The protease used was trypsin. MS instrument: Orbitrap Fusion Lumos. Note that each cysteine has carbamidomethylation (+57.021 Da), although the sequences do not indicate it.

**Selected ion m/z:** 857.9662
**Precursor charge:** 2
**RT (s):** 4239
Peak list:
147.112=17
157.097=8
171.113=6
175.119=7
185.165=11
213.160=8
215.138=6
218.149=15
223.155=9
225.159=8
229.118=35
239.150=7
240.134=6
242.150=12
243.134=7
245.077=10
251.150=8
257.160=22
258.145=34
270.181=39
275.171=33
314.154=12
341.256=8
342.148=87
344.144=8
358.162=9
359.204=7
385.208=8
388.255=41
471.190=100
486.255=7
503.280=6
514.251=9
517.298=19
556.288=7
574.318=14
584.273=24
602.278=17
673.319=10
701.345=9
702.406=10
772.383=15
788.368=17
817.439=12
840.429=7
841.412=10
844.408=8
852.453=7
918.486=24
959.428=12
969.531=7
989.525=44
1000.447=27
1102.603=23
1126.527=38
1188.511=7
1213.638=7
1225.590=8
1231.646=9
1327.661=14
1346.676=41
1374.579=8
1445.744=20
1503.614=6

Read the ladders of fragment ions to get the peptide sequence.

Converting the precursor at m/z 857.9662 (2+) to neutral mass gives 1713.918 Da.

Stepping through the y ions from the C-terminus, beginning from water plus a proton (19.018):
y1 147.112: +128.094 = K
y2 218.149: +71.037 = A
y4 388.255: +170.106 = possibly A + V, or G + L/I
y5 503.280: +115.025 = D
y6 574.318: +71.038 = A
y7 702.406: +128.088 = K
y8 817.439: +115.033 = D
y9 918.486: +101.047 = T
y10 989.525: +71.039 = A
y11 1102.603: +113.078 = L/I
y12 1231.646: +129.043 = E
y13 1346.676: +115.030 = D
y14 1445.744: +99.068 = V
Subtracting the last y ion from MH+: 269.18 = possibly L/I + R

b ladder (N-terminus first), start = proton (1.007):
b? 157.097: +156.090 = possibly R, or G + V
b? 270.181: +113.084 = L/I
b? 1327.661: +1057.480 = a gap of unknown composition

Putting the steps together: {156.090}LVDELATDKAD{170.106}AK. This is not a full sequence. Any L could be I.

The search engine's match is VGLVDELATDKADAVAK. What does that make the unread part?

The gap of 156.090 is VG, calculated 156.090.
The gap of 170.106 is AV, calculated 170.106.
Its calculated mass is 1713.915 Da, and the precursor gives 1713.918.

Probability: 99%
Annotation:
y(1)	147.112
b(2)	157.097
y(2)	218.149
internal-AVA	242.150
b(3)	270.181
internal-VDE	344.144
internal-DEL	358.162
internal-GLVD	385.208
y(4)	388.255
y(5)-NH3	486.255
y(5)	503.280
y(6)	574.318
y(7)	702.406
y(8)	817.439
y(9)	918.486
y(10)	989.525
y(11)	1102.603
y(12)-H2O	1213.638
y(12)	1231.646
b(13)	1327.661
y(13)	1346.676
y(14)	1445.744